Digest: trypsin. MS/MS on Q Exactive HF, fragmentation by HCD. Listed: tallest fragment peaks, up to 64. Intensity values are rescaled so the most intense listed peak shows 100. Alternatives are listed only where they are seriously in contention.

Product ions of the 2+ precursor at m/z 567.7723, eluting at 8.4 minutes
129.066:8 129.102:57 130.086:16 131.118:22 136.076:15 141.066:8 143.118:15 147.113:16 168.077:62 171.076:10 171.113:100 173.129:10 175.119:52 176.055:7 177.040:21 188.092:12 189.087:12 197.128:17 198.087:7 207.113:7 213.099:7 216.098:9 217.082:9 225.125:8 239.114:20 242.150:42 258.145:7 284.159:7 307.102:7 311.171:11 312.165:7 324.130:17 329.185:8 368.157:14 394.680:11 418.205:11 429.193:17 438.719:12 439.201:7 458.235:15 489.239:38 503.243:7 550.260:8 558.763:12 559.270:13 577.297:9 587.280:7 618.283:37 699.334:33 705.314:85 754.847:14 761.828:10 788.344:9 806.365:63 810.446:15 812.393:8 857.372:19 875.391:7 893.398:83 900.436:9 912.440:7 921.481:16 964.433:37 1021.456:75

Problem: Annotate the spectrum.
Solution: 129.066 [int(GA)] | 143.118 [a2] | 171.076 [int(ST-H2O)] | 171.113 [b2] | 175.119 [y1] | 189.087 [int(ST)] | 198.087 [int(GAS-H2O)] | 216.098 [int(GAS)] | 217.082 [int(SE)] | 242.150 [b3] | 311.171 [b4-H2O] | 329.185 [b4] | 394.680 [y7-H2O²⁺] | 418.205 [y3] | 489.239 [y4] | 558.763 [precursor-H2O²⁺] | 559.270 [precursor-H2O²⁺ iso1] | 618.283 [y5] | 699.334 [b8-H2O] | 705.314 [y6] | 806.365 [y7] | 875.391 [y8-H2O] | 893.398 [y8] | 964.433 [y9] | 1021.456 [y10]

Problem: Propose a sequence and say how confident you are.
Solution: LGASTSEAQDR
Conf.: 99%
Runners-up: none close

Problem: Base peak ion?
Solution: m/z 171.113 is due to b2, that is, the first 2 residues (LG), charge 1+.

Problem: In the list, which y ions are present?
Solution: y1, y3, y4, y5, y6, y7, y8, y9 and y10.